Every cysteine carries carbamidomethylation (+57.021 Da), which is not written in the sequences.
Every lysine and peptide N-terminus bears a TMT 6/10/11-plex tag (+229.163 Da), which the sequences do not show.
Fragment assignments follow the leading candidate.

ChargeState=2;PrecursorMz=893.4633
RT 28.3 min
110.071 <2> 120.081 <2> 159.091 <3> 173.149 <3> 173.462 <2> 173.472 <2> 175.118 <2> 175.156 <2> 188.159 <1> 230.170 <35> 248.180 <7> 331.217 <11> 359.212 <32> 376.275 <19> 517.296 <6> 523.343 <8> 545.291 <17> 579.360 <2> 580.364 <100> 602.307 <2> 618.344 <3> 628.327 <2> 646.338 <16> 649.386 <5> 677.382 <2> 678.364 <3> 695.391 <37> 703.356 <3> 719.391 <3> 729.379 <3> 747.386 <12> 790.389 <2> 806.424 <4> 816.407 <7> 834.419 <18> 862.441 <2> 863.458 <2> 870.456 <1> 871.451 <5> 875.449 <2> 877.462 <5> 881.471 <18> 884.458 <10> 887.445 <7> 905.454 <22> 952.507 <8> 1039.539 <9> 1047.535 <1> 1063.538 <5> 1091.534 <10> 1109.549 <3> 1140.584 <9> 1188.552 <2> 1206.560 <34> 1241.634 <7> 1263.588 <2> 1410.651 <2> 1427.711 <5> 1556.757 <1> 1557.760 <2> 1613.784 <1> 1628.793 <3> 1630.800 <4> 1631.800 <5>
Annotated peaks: 376.28 [y1], 523.34 [y2], 580.36 [y3], 695.39 [y4], 881.47 [y5], 952.51 [y6], 1039.54 [y7], 1140.58 [y8], 1241.63 [y9], 1427.71 [y10], 359.21 [b1], 545.29 [b2], 646.34 [b3], 747.39 [b4], 834.42 [b5], 905.45 [b6], 1091.53 [b7], 1206.56 [b8], 1263.59 [b9], 1410.65 [b10], 677.38 [y4-H2O], 678.36 [y4-NH3], 628.33 [b3-H2O], 729.38 [b4-H2O], 816.41 [b5-H2O], 887.45 [b6-H2O], 1188.55 [b8-H2O], 331.22 [a1], 517.30 [a2], 618.34 [a3], 719.39 [a4], 806.42 [a5], 877.46 [a6], 1063.54 [a7], 884.46 [prec-H2O^2], 120.08 [imm. F], 159.09 [imm. W], 230.17 [intact tag]
Possible peptides:
1. EWTTSAWN[+0.9840]GFK [99%]
Elemental formula: C78[13C]8H122N16[15N]2O23 | Mass error: -1.1 ppm | Protein: 2-oxoglutarate dehydrogenase, mitochondrial (CTHT_0001270, G0RZ09) | Protein's organism: Chaetomium thermophilum | Observed mass: 1784.912 Da | Stretches of unproven order: none

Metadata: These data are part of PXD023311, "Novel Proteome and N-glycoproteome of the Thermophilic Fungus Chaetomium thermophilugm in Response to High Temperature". The origin of the sample is Thermochaetoides thermophila. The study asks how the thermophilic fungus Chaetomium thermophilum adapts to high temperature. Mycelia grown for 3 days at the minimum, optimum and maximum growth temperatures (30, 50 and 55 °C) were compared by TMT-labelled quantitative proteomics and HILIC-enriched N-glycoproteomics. Proteolytic enzyme: trypsin. The measurements used Q Exactive Plus as the mass spectrometer and HCD for fragmentation.